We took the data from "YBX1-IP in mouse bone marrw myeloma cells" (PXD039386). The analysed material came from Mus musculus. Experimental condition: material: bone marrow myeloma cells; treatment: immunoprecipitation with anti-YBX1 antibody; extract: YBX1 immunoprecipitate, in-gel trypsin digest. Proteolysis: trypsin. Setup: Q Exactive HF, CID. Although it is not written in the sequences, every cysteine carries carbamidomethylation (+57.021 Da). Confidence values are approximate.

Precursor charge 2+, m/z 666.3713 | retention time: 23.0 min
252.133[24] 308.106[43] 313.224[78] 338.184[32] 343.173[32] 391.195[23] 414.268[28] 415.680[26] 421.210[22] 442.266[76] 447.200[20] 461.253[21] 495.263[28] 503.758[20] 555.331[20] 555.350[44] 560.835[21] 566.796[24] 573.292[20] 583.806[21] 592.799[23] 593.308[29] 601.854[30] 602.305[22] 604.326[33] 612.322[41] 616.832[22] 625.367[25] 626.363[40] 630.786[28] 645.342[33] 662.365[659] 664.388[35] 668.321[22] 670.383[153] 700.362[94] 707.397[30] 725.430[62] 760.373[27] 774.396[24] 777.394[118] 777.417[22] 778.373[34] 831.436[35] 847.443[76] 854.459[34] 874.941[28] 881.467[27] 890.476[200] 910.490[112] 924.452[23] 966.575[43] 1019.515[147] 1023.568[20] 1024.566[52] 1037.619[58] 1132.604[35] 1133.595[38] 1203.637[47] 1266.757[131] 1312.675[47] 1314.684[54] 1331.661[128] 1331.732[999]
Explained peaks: 313.224 b3 | 338.184 y2 | 391.195 int(NLY) | 414.268 a4 | 442.266 b4 | 555.350 b5 | 566.796 y9++ | 593.308 y10-H2O++ | 645.342 y5-NH3 | 662.365 y5 | 670.383 b6 | 760.373 y6-NH3 | 777.394 y6 | 881.467 b8 | 890.476 y7 | 1019.515 y8 | 1132.604 y9 | 1203.637 y10 | 1331.732 p
Top candidate: KALELDPNLYR (confident, 99%)
Mass error: +2.7 ppm; Matched intensity: 61%; Cleavages seen: 8 of 10; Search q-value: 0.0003; Measured neutral mass: 1330.728 Da; Order not shown by the fragments: P7-N8, Y10-R11